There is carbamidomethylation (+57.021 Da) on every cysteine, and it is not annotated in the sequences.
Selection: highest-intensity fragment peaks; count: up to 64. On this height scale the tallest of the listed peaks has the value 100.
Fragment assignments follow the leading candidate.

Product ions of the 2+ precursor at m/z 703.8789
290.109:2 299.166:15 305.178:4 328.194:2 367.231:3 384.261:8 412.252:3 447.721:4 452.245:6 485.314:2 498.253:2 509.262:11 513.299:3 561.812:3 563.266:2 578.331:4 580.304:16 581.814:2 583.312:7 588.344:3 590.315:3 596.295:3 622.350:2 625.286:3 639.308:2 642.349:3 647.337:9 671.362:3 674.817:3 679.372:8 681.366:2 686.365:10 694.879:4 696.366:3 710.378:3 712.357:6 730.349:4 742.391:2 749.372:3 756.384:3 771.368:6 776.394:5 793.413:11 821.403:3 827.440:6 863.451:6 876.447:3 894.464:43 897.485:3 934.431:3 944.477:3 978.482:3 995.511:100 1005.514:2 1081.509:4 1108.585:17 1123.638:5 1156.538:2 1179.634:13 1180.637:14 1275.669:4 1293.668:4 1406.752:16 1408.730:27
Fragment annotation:
* 299.166 = b_3
* 305.178 = y_3
* 412.252 = b_4
* 452.245 = y_4
* 498.253 = y_10++
* 509.262 = y_5
* 513.299 = b_5
* 580.304 = y_6
* 581.814 = y_12-NH3++
* 590.315 = y_12++
* 647.337 = y_13++
* 679.372 = y_7
* 694.879 = precursor-H2O++
* 710.378 = b_7-H2O
* 776.394 = y_8-NH3
* 793.413 = y_8
* 827.440 = b_8
* 876.447 = y_9-H2O
* 894.464 = y_9
* 978.482 = y_10-NH3
* 995.511 = y_10
* 1108.585 = y_11
* 1179.634 = y_12
* 1180.637 = y_12 isotope
* 1275.669 = y_13-H2O
* 1293.668 = y_13
* 1406.752 = precursor
What it could be: {"INALTTNVAGFSAK": "very strong"}
Mods: none
Error: -9.4 ppm
Matched intensity: 68%
Bonds covered: 11 of 13
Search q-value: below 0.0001
Source protein: Senescence domain-containing protein (PDIGIT_LOCUS12817, A0A9W4UPU6)
Protein positions: 299-312
Protein's organism: Periconia digitata
Order not fixed by the main ion series: S12-K14

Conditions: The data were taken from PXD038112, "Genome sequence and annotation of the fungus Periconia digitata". The analysed material came from Periconia digitata. Recorded for this sample: strain: Y3 (CNCM I-4278); material: mycelium. Proteins were subjected to digestion with trypsin. Acquisition was done on timsTOF Pro.